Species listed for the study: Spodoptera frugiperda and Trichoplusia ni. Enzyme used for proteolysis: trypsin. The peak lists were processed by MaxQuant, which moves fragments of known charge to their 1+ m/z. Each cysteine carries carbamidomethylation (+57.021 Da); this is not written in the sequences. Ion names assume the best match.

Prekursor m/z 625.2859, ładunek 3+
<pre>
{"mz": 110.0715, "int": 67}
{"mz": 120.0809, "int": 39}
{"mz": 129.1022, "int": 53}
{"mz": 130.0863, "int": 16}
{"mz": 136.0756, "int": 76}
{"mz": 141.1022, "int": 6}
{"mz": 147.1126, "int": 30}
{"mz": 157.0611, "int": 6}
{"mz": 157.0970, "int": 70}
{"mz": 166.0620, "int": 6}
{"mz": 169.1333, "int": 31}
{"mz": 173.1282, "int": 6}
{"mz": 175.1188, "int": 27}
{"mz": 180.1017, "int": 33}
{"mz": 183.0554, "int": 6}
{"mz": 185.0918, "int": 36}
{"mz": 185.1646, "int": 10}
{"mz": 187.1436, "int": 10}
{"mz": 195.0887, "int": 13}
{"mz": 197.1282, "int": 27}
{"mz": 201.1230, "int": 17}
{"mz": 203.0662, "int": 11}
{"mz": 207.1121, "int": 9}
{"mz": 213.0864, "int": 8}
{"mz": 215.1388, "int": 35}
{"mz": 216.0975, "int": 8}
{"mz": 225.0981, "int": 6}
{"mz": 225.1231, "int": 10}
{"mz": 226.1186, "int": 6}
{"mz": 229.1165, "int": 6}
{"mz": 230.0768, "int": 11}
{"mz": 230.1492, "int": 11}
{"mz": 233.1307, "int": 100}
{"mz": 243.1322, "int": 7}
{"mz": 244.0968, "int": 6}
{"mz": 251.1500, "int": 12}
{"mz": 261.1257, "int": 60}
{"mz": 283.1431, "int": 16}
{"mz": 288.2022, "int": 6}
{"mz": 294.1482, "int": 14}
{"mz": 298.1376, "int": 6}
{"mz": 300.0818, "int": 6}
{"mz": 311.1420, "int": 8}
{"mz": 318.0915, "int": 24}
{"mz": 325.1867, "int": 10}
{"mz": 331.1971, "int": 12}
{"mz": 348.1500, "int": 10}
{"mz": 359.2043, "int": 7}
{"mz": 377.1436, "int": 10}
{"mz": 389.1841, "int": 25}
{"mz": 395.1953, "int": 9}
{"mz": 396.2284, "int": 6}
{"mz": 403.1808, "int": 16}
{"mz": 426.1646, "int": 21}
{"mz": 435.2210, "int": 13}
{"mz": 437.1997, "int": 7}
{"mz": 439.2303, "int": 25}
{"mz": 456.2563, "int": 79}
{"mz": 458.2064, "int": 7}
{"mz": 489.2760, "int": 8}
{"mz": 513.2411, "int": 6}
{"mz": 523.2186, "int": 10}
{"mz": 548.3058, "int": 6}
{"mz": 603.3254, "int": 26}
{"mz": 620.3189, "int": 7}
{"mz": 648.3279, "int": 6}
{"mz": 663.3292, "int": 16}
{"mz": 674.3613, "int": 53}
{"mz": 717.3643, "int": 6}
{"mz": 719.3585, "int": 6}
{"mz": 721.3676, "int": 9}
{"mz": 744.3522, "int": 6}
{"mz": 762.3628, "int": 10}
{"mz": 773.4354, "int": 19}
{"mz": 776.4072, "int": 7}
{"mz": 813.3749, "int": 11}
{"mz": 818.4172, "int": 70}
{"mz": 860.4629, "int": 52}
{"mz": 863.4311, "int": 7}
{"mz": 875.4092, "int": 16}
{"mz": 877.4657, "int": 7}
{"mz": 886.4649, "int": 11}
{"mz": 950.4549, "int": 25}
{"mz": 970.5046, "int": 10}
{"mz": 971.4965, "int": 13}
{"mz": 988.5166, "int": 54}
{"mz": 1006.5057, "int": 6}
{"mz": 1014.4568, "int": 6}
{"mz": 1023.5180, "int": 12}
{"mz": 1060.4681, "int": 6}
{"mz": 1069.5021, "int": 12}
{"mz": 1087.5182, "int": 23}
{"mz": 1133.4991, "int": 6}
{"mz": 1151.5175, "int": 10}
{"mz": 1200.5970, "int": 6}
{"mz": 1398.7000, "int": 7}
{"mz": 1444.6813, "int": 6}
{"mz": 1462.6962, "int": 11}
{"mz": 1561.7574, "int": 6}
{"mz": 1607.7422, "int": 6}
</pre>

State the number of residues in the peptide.
It has 16 residues.

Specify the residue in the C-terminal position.
Lysine, symbol K.

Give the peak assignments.
m/z 147.1126: y1
m/z 294.1482: y2
m/z 395.1953: y3
m/z 1014.4568: y9
m/z 1151.5175: y10
m/z 185.0918: b2
m/z 129.1022: y1-18
m/z 130.0863: y1-17
m/z 230.1492: y2-64
m/z 331.1971: y3-64
m/z 863.4311: y8-64
m/z 950.4549: y9-64
m/z 1087.5182: y10-64
m/z 1133.4991: y10-18
m/z 1200.5970: y11-64
m/z 1462.6962: y13-64
m/z 157.0970: a2
m/z 426.1646: int(YFD)
m/z 513.2411: int(FDIH)
m/z 523.2186: int(PYFD)
m/z 110.0715: H immonium
m/z 120.0809: F immonium
m/z 136.0756: Y immonium

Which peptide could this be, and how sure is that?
{"SPYFDIHSNTGM(ox)ITM(ox)K": "very high"}